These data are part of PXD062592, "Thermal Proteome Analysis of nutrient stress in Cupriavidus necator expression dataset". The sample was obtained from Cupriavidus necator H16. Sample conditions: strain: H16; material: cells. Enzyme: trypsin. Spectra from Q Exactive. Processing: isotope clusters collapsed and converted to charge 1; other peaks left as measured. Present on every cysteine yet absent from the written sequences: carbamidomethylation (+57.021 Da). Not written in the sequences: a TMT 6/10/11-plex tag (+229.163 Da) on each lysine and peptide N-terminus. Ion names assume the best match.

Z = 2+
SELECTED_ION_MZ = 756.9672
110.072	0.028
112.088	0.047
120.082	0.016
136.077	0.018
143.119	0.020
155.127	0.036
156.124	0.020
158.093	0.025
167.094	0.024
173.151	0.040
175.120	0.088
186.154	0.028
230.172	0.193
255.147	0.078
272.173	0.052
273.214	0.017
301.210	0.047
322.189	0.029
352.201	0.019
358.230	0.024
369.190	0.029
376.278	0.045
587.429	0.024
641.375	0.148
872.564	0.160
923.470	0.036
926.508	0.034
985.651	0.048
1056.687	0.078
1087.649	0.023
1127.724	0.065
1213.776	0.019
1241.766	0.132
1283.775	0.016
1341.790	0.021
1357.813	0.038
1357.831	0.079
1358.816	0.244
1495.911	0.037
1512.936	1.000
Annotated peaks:
m/z 112.088: imm. R-NH3
m/z 158.093: y1-NH3
m/z 175.120: y1
m/z 230.172: intact tag
m/z 255.147: y2-NH3
m/z 272.173: y2
m/z 369.190: y3-NH3
m/z 587.429: b1
m/z 641.375: y6
m/z 872.564: b4
m/z 926.508: y9
m/z 985.651: b5
m/z 1056.687: b6
m/z 1127.724: b7
m/z 1213.776: a8
m/z 1241.766: b8
m/z 1512.936: prec
Putative IDs:
* KGLDLAANPR (prob. 99%)
Modified residues: only the fixed ones
Molecular formula: C61[13C]8H119N17[15N]2O18
Monoisotopic mass: 1511.9190 Da
Precursor error: +0.6 ppm
Bond coverage: 7 of 9
Source protein: Pyridoxine/pyridoxamine 5'-phosphate oxidase (pdxH, Q0K7Z0)
Measured neutral mass: 1511.920 Da
Stretches of unproven order: G2-D4